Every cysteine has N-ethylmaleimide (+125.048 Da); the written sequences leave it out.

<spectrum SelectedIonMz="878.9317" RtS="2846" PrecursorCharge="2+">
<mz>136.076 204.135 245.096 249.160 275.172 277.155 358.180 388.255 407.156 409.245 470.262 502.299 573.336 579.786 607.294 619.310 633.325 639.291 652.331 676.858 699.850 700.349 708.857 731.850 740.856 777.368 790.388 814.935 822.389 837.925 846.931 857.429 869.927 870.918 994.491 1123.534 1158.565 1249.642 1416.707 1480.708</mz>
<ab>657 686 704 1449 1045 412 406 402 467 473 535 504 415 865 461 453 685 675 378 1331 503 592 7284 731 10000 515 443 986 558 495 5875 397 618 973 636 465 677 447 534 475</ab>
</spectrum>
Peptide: LYPM[Oxidation]IEHM[Oxidation]HANLAGK, confident, 99%
Formula: C77H121N21O22S2; Mass error: +3.0 ppm; Bonds covered: 10 of 14; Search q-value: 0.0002; Source protein: Polyadenylate-binding protein (pAbp, P21187); Protein positions: 576-590; Neutral mass: 1755.849 Da
Fragment matches: y13++ at 740.856, y13-CH4SO++ at 708.857, precursor-CH4SO++ at 846.931, a2 at 249.160, y3 at 275.172, y13-H2O++ at 731.850, internal-PM[Oxidation] at 245.096, y2 at 204.135, Imm-Y at 136.076, y9 at 994.491, precursor-H2O++ at 869.927, y14++ at 822.389, y13-CH4SO at 1416.707, b13++ at 777.368, y5 at 502.299, y13 at 1480.708, y10 at 1123.534, y14-CH4SO++ at 790.388, y6 at 573.336, b2 at 277.155, internal-PM[Oxidation]I at 358.180, y4 at 388.255, y8 at 857.429

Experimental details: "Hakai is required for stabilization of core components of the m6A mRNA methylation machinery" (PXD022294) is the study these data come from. Organism of origin: Drosophila melanogaster. The sample: strain: S2R+; material: cells; silac mix: Hakai knockdown (heavy) vs lacZ control knockdown (light), forward. Proteins were cut into peptides with trypsin. Acquired on Q Exactive Plus with HCD.